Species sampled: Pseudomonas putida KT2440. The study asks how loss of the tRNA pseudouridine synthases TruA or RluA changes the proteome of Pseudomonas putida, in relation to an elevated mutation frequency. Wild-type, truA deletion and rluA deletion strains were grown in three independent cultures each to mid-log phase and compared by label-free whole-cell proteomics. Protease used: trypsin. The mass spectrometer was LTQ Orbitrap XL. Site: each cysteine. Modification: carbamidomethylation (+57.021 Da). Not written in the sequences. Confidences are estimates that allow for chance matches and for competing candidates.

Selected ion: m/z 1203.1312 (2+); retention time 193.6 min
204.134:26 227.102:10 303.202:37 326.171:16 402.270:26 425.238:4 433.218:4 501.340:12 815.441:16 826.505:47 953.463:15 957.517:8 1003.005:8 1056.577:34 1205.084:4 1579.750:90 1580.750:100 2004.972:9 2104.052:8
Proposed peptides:
1. RFEPTAIAAVCFTDPEVVVVGK | 0.90
Mods: only the fixed ones
Monoisotopic mass: 2404.2461 Da
Matched intensity: 91%
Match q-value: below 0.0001
From protein: Dihydrolipoyl dehydrogenase (lpdV, Q88EP9)
Protein positions: 334-355
Species: Pseudomonas putida
Measured neutral mass: 2404.248 Da
Order not fixed by the main ion series: R1-E3, P4-I7, C11-D14, P15-V17, G21-K22
Peaks accounted for: b14 iso1 at 1580.750; b14 at 1579.750; y8 at 826.505; y3 at 303.202; b10 at 1056.577; y4 at 402.270; y2 at 204.134; PEV internal at 326.171; b7 at 815.441; y5 at 501.340; EP internal at 227.102; b9 at 957.517; b3 at 433.218; PEVV internal at 425.238